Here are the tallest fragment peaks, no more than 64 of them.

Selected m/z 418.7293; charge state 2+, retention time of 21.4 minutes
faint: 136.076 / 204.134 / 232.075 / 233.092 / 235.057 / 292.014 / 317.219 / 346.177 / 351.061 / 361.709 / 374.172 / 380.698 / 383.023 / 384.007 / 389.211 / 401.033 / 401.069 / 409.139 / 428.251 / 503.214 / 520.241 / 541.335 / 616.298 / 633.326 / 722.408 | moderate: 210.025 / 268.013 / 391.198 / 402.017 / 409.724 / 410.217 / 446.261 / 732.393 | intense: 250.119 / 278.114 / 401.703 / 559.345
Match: NYIEIGK (confidence 99%)
Modifications: none
Precursor error: +0.1 ppm
Bond coverage: 5 of 6
Source protein: 1-pyrroline-5-carboxylate dehydrogenase (rocA, P63939)
Position in protein: 372-378
Species: Staphylococcus aureus
Fragment assignments:
- y2, 204.134
- y3, 317.219
- y4, 446.261
- y5, 559.345
- y6, 722.408
- y6++, 361.709
- b2, 278.114
- b3, 391.198
- b4, 520.241
- b5, 633.326
- y4-H2O, 428.251
- y5-H2O, 541.335
- b3-NH3, 374.172
- b4-NH3, 503.214
- b5-NH3, 616.298
- a2, 250.119
- precursor-H2O++, 409.724
- precursor-NH3++, 410.217
- imm Y, 136.076

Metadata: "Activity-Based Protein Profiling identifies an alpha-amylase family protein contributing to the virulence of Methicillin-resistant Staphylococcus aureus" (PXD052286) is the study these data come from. Organism of origin: Staphylococcus aureus. Activity-based protein profiling was used to find active retaining glycosidases in methicillin-resistant Staphylococcus aureus as possible drug targets. Live USA300 JE2 cells were labelled with a cocktail of three biotinylated glycosidase probes or with DMSO vehicle, in three biological replicates, and the probe-bound proteins were enriched on streptavidin and identified by LC-MS/MS. Candidate enzymes were then tested by CRISPRi silencing for growth, biofilm formation and virulence. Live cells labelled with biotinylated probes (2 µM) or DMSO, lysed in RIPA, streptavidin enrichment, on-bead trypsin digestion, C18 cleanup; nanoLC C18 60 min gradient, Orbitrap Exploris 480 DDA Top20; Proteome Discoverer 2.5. The sample: strain: USA300 JE2; material: cells; medium: tryptic soy agar with 100 mM MgCl2; time: 24 h growth; extract: streptavidin enrichment of probe-labelled proteins. Proteolytic enzyme: trypsin. These are CID spectra.